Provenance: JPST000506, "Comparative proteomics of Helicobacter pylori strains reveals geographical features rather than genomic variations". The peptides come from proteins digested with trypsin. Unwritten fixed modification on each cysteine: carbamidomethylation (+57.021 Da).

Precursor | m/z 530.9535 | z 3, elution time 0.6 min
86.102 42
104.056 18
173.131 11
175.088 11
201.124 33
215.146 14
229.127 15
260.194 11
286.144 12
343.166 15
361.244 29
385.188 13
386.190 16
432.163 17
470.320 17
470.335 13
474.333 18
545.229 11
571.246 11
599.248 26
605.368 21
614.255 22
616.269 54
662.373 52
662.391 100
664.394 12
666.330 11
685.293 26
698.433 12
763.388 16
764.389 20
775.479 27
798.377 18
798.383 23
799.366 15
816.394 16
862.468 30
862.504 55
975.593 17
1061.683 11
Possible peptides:
1. MANDLALSLGMLTLK	99%
Chemical formula: C69H123N17O21S2 | Cleavages seen: 10 of 14 | Protein's organism: Helicobacter pylori | Precursor neutral mass: 1589.839 Da | Order not shown by the fragments: M1-D4, L14-K15
Labelled peaks: {"260.194": "y2", "361.244": "y3", "474.333": "y4", "605.368": "y5", "662.391": "y6", "775.479": "y7", "862.504": "y8", "975.593": "y9", "432.163": "b4", "545.229": "b5", "616.269": "b6", "816.394": "b8", "599.248": "b6-NH3", "798.383": "b8-H2O", "799.366": "b8-NH3", "175.088": "a2", "201.124": "internal-LS", "104.056": "imm. M"}